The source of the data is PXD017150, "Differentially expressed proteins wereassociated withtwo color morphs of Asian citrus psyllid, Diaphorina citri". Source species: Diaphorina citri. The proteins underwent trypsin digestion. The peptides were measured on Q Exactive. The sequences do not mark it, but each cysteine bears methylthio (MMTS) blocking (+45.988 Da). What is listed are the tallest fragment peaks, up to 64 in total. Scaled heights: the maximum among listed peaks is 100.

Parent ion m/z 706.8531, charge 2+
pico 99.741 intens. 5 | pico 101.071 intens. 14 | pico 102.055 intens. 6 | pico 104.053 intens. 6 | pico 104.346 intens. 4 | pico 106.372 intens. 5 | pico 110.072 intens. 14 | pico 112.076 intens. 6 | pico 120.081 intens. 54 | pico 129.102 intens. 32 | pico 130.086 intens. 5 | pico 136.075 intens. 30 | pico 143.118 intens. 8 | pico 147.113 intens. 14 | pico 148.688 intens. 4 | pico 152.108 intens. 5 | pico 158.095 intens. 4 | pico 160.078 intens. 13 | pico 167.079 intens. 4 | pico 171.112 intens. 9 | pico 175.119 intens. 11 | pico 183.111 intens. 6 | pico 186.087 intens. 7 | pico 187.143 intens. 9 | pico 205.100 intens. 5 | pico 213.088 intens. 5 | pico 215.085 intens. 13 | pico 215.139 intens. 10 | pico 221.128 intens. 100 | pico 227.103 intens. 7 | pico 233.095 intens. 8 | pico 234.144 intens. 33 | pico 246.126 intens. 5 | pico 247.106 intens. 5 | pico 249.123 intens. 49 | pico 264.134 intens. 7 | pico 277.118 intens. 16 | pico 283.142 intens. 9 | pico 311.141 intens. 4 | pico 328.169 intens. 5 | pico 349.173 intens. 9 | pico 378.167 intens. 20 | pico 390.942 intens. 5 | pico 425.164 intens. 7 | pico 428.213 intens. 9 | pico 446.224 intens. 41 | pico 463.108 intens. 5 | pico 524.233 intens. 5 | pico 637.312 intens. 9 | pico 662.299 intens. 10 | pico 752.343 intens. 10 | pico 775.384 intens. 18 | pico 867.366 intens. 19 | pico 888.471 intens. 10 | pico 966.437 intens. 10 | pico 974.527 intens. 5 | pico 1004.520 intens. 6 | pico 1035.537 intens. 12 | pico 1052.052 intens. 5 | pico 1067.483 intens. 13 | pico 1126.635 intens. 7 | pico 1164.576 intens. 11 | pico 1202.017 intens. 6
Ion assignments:
- 102.055: imm(E)
- 120.081: imm(F)
- 129.102: y1-H2O
- 130.086: y1-NH3
- 147.113: y1
- 213.088: internal PN[Deamidated]
- 221.128: a2
- 234.144: y2
- 249.123: b2
- 277.118: internal FE
- 349.173: y3
- 378.167: b3
- 428.213: y4-H2O
- 446.224: y4
- 662.299: y6
- 775.384: y7
- 888.471: y8
- 1035.537: y9
- 1164.576: y10
Hits:
- TFEFLLDTPN[Deamidated]SK (confident)
PTMs: deamidation on N10; Formula: C65H97N13O22; Precursor mass error: +3.2 ppm; Organism: Diaphorina citri; Stretches of unproven order: T1-F2, D7-T8